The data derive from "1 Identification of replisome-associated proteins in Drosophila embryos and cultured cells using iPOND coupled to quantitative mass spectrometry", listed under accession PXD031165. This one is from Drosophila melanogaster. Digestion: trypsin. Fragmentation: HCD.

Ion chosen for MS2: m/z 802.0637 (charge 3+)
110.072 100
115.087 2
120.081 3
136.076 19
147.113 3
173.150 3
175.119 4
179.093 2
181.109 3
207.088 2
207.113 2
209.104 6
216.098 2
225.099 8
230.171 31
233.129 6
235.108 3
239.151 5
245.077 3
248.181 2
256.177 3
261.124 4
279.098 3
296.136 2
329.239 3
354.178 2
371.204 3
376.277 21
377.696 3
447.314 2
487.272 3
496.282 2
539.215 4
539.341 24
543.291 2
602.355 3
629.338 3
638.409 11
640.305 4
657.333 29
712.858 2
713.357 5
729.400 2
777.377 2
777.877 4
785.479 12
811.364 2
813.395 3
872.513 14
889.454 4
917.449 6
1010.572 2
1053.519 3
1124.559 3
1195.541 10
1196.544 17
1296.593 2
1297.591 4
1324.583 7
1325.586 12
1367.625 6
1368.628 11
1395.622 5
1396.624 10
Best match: VRDATNPYYDEAHSFVYK(tmt) - very high, 99%
Molecular formula: C107[13C]4H159N26[15N]O33
Theoretical neutral mass: 2403.1698 Da
Matched intensity: 79%
Backbone bonds with an ion: 14 of 17
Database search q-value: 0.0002
Species: Drosophila melanogaster
Observed mass: 2403.169 Da
Annotated peaks:
* 110.072 = imm(H)
* 120.081 = imm(F)
* 136.076 = imm(Y)
* 181.109 = internal AH-CO
* 207.088 = internal HS-H2O
* 207.113 = internal SF-CO
* 209.104 = internal AH
* 216.098 = internal TN
* 225.099 = internal HS
* 230.171 = cleaved tag
* 233.129 = internal PY-CO
* 235.108 = internal SF
* 239.151 = b2-NH3
* 245.077 = internal DE
* 256.177 = b2
* 261.124 = internal PY
* 279.098 = internal YD
* 296.136 = internal AHS
* 354.178 = b3-NH3
* 371.204 = b3
* 376.277 = y1
* 377.696 = b7++
* 496.282 = y6-H2O++
* 539.215 = internal PYYD
* 539.341 = y2
* 543.291 = b5
* 629.338 = a6
* 638.409 = y3
* 640.305 = b6-NH3
* 657.333 = b6
* 785.479 = y4
* 872.513 = y5
* 889.454 = a8
* 917.449 = b8
* 1195.541 = b10
* 1296.593 = a11
* 1297.591 = a11 13C
* 1324.583 = b11
* 1367.625 = a12
* 1395.622 = b12